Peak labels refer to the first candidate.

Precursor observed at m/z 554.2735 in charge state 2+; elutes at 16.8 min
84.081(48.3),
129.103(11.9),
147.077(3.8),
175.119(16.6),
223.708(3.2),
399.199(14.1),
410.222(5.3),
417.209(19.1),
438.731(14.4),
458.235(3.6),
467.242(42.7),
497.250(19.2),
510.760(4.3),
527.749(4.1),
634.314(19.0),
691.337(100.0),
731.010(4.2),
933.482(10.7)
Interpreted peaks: 147.077 [a2]; 175.119 [y1]; 399.199 [b3-H2O]; 417.209 [b3]; 458.235 [y8-H2O²⁺]; 467.242 [y8²⁺]; 510.760 [y9²⁺]; 634.314 [y6]; 691.337 [y7]; 933.482 [y8]
Candidate peptides:
  SSK[GG]GGSSLDR, almost certain, 99%
Modified residues: a diglycine remnant of ubiquitin on K3
Chemical formula: C42H74N16O19
Precursor mass error: +0.8 ppm
Explained intensity: 68%
Bonds covered: 5 of 9
Protein: Dual E2 ubiquitin-conjugating enzyme/E3 ubiquitin-protein ligase BIRC6 (Birc6, O88738)
Protein positions: 2239-2248
Organism: Mus musculus
Neutral mass: 1106.532 Da
Stretches of unproven order: G5-D9

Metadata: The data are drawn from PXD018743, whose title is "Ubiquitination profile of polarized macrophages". The biological material was derived from Mus musculus. Sample details: material: macrophages; treatment: vehicle (PBS); extract: K-ε-GG ubiquitin remnant peptide enrichment. Enzyme: trypsin. How were the spectra acquired? On Q Exactive, using HCD.